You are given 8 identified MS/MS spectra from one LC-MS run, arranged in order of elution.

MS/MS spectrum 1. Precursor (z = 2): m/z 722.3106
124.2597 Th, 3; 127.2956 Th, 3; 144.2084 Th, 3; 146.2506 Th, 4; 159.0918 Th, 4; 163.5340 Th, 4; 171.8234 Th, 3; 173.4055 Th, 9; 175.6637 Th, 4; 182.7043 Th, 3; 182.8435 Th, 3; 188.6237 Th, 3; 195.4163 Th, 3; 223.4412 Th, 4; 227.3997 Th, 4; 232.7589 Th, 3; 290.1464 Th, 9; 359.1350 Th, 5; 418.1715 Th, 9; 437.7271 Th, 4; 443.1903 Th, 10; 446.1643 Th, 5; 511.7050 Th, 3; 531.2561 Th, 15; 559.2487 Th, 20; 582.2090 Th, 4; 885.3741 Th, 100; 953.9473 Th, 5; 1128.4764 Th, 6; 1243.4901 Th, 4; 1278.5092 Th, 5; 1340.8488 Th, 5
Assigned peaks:
- immonium W, 159.09
- y2, 290.15
- internal-DGW, 359.14
- y8++, 443.19
- internal-SDGW, 446.16
- a5, 531.26
- b5, 559.25
- b8, 885.37
- y10, 1128.48
- y11, 1243.49
What it could be: {"ISDGWPNDGPDDR": 0.90}
Calculated mass: 1442.6062 Da
Intensity explained: 66%
Species: Ferrimicrobium acidiphilum
Stretches of unproven order: I1-S2, G4-W5, P6-D8, G9-D11, D12-R13

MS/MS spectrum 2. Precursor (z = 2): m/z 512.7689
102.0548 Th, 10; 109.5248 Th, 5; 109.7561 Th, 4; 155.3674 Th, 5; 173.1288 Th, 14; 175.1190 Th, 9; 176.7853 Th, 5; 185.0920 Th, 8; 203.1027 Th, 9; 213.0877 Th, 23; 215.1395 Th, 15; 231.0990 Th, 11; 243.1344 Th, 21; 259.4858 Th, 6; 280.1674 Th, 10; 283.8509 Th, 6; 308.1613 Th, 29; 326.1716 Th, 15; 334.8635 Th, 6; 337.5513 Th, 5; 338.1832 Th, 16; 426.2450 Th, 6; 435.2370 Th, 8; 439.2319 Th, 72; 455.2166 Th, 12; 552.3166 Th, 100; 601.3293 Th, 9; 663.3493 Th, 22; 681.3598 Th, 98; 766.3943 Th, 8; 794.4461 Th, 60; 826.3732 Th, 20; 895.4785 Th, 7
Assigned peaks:
- a1, 102.05
- y1, 175.12
- a2, 203.10
- b2-H2O, 213.09
- internal-TL, 215.14
- b2, 231.10
- internal-LE, 243.13
- b3-H2O, 326.17
- y2, 338.18
- y3, 439.23
- b4-H2O, 455.22
- y4, 552.32
- y5-H2O, 663.35
- y5, 681.36
- y6, 794.45
What it could be: {"ETLEITYR": 0.99}
Calculated mass: 1023.5237 Da
Intensity explained: 75%
Species: Ferrimicrobium acidiphilum
Stretches of unproven order: E1-T2

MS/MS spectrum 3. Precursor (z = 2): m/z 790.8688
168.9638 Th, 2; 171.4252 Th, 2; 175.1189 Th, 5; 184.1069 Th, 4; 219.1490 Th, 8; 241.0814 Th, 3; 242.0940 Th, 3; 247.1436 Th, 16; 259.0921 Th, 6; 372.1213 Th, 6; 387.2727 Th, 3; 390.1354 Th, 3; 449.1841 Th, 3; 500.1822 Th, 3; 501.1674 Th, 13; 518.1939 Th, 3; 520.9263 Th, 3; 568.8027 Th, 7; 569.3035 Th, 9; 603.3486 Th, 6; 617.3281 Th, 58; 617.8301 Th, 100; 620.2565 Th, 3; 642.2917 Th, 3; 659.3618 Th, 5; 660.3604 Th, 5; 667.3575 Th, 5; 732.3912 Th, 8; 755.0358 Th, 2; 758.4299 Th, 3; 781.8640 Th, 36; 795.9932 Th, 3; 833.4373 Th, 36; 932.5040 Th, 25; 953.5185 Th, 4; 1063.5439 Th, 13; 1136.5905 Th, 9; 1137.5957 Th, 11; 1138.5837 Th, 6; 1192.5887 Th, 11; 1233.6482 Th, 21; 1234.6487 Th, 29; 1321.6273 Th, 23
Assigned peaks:
- y1, 175.12
- b2-H2O, 242.09
- b3-NH3, 372.12
- y3, 387.27
- internal-MEE, 390.14
- b4-H2O, 500.18
- b4-NH3, 501.17
- b4, 518.19
- y5, 603.35
- y6, 732.39
- prec-H2O++, 781.86
- y7, 833.44
- y8, 932.50
- y9, 1063.54
- y10, 1192.59
- y11, 1321.63
What it could be: {"QMEEMVTESEIVR": 0.99}
Calculated mass: 1579.7222 Da
Intensity explained: 37%
Species: Ferrimicrobium acidiphilum
Stretches of unproven order: Q1-M2, S9-E10, I11-V12

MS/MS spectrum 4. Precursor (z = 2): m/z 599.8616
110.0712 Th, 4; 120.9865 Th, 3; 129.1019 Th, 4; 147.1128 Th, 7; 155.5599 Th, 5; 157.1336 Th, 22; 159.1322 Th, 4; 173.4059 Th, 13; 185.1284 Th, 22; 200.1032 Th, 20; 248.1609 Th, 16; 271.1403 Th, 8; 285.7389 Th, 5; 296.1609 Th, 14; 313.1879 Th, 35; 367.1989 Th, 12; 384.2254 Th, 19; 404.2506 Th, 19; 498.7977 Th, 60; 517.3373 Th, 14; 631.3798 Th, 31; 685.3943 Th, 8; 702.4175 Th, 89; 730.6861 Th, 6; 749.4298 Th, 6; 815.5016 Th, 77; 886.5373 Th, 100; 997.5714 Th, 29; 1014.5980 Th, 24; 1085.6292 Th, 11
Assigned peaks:
- y1-H2O, 129.10
- y1, 147.11
- a2, 157.13
- b2, 185.13
- internal-AQ, 200.10
- y2, 248.16
- internal-AQA, 271.14
- b3-NH3, 296.16
- b3, 313.19
- b4-NH3, 367.20
- b4, 384.23
- y4, 404.25
- y10-H2O++, 498.80
- y5, 517.34
- y6, 631.38
- y7-NH3, 685.39
- y7, 702.42
- y8, 815.50
- y9, 886.54
- y10-NH3, 997.57
- y10, 1014.60
- y11, 1085.63
What it could be: {"LAQALANLGVTK": 0.99}
Calculated mass: 1197.7081 Da
Intensity explained: 93%
Species: Ferrimicrobium acidiphilum
Stretches of unproven order: G9-V10

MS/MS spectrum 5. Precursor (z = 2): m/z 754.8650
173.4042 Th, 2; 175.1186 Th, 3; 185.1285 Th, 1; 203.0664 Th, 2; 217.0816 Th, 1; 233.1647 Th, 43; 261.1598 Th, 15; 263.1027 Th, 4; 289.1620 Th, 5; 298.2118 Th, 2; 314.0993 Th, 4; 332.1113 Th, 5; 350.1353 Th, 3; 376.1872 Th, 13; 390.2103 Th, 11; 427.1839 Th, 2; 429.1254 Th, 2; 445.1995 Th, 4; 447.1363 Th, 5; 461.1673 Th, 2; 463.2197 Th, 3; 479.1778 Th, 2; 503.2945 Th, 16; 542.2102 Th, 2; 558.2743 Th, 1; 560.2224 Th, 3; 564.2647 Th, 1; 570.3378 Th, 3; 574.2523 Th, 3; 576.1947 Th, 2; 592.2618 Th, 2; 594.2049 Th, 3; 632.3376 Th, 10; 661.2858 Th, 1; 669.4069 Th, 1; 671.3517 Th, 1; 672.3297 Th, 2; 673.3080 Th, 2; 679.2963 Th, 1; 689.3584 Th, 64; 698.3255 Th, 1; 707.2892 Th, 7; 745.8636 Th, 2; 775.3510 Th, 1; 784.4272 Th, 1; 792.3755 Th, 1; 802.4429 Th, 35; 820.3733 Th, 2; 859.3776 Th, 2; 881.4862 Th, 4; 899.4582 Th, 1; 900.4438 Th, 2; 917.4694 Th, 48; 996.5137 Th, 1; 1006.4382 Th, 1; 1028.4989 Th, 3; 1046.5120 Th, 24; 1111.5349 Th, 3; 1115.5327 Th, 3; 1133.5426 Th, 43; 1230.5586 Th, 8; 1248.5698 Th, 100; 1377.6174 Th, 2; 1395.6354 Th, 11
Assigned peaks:
- y1, 175.12
- internal-DS, 203.07
- internal-SE, 217.08
- a2, 233.16
- b2, 261.16
- internal-FD, 263.10
- y2, 289.16
- internal-DSE-H2O, 314.10
- internal-DSE, 332.11
- internal-FDS, 350.14
- b3, 376.19
- y3, 390.21
- internal-DSED, 447.14
- b4, 463.22
- internal-FDSE, 479.18
- y4, 503.29
- y10-H2O++, 558.27
- a5, 564.26
- b5-H2O, 574.25
- b5, 592.26
- y5, 632.34
- y6-H2O, 671.35
- y6-NH3, 672.33
- a6, 679.30
- y6, 689.36
- y12++, 698.33
- b6, 707.29
- prec-H2O++, 745.86
- y7-H2O, 784.43
- a7, 792.38
- y7, 802.44
- b7, 820.37
- b8-H2O, 859.38
- y8-H2O, 899.46
- y8-NH3, 900.44
- y8, 917.47
- b9, 1006.44
- y9-H2O, 1028.50
- y9, 1046.51
- y10-H2O, 1115.53
- y10, 1133.54
- y11-H2O, 1230.56
- y11, 1248.57
- y12-H2O, 1377.62
- y12, 1395.64
What it could be: {"LFDSEDLGELTNR": 0.99}
Calculated mass: 1507.7155 Da
Intensity explained: 93%
Species: Ferrimicrobium acidiphilum
Stretches of unproven order: none
Likely also present: LALVDDPDVPGALGR, charge 2, m/z 754.41; its peaks: b2 185.13, b3 298.21, y6 570.34, y7 669.41, y9 881.49, y10 996.51, y11 1111.53

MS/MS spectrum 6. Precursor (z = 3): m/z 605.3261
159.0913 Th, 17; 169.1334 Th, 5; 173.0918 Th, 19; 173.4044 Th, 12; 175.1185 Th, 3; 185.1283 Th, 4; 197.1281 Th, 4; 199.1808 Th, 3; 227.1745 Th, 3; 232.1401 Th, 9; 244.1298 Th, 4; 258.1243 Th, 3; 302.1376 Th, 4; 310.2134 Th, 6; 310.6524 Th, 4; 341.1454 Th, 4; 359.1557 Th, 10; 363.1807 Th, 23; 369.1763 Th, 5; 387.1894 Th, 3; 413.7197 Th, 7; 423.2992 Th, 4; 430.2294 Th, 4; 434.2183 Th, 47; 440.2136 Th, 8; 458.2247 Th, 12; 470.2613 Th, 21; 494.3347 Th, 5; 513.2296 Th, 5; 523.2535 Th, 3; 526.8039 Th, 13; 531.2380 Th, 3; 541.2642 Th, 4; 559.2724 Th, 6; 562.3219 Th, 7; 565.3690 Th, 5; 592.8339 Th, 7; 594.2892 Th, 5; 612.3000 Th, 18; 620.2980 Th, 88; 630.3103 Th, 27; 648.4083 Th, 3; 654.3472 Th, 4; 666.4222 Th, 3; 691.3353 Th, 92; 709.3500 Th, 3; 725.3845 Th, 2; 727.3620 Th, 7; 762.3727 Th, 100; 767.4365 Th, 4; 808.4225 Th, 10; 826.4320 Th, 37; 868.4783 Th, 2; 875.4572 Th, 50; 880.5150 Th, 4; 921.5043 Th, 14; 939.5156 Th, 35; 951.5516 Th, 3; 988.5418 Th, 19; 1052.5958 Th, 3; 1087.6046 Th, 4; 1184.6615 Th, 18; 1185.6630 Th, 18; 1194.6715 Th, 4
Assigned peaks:
- immonium W, 159.09
- internal-PV-CO, 169.13
- b2, 173.09
- y1, 175.12
- internal-LA, 185.13
- internal-PV, 197.13
- internal-LL-CO, 199.18
- internal-LL, 227.17
- y2, 232.14
- b3, 244.13
- internal-AW, 258.12
- y5-NH3++, 302.14
- internal-PVL, 310.21
- y5++, 310.65
- b4-H2O, 341.15
- b4, 359.16
- y3, 363.18
- internal-ADVT, 387.19
- internal-PVLL, 423.30
- a5, 430.23
- y4, 434.22
- b5-H2O, 440.21
- b5, 458.22
- internal-PVLLA, 494.33
- b6-H2O, 541.26
- b6, 559.27
- internal-PVLLAA, 565.37
- y11++, 592.83
- b7-H2O, 612.30
- y5, 620.30
- b7, 630.31
- y6, 691.34
- b8-H2O, 709.35
- b8, 727.36
- y7, 762.37
- b9-H2O, 808.42
- b9, 826.43
- y8, 875.46
- b10-H2O, 921.50
- b10, 939.52
- y9, 988.54
- b11, 1052.60
- y10, 1087.60
- y11, 1184.66
- y11 M+1, 1185.66
- b13, 1194.67
What it could be: {"TAADVTAPVLLAAWAMGR": 0.99}
Calculated mass: 1812.9556 Da
Intensity explained: 88%
Species: Ferrimicrobium acidiphilum
Stretches of unproven order: T1-A2

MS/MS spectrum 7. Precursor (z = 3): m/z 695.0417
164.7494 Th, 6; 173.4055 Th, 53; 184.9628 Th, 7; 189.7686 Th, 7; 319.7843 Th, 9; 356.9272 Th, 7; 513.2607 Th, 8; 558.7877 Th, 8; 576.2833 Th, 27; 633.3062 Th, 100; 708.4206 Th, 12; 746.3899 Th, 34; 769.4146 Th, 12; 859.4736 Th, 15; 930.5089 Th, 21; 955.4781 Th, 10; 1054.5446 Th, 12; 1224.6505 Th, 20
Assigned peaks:
- y6, 576.28
- y7, 633.31
- y8, 746.39
- b8, 769.41
- y9, 859.47
- y10, 930.51
- b10, 955.48
- b11, 1054.54
- b13, 1224.65
What it could be: {"GVDLEIAAGEVVALLGPSGMGK": 0.90}
Calculated mass: 2082.1031 Da
Intensity explained: 68%
Species: Ferrimicrobium acidiphilum
Stretches of unproven order: G1-A8, G9-E10, P17-K22

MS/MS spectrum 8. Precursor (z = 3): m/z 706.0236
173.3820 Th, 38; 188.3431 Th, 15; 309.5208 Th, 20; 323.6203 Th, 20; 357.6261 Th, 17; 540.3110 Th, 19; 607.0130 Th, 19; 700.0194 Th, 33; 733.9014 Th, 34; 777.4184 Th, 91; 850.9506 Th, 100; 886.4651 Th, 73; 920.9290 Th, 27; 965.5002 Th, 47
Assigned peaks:
- prec-H2O+++, 700.02
- y14++, 733.90
- y15++, 777.42
- y16++, 850.95
- y17++, 886.47
- y19++, 965.50
What it could be: {"GEGTAFSSGGDVHEIIGELLK": 0.90}
Calculated mass: 2115.0484 Da
Intensity explained: 68%
Species: Ferrimicrobium acidiphilum
Stretches of unproven order: G1-E2, G3-T4, S8-K21

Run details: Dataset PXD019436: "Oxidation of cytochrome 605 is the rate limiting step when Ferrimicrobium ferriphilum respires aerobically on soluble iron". Source species: Ferrimicrobium acidiphilum DSM 19497. Proteins were subjected to digestion with trypsin. The measurements used Orbitrap Fusion as the mass spectrometer and HCD for fragmentation.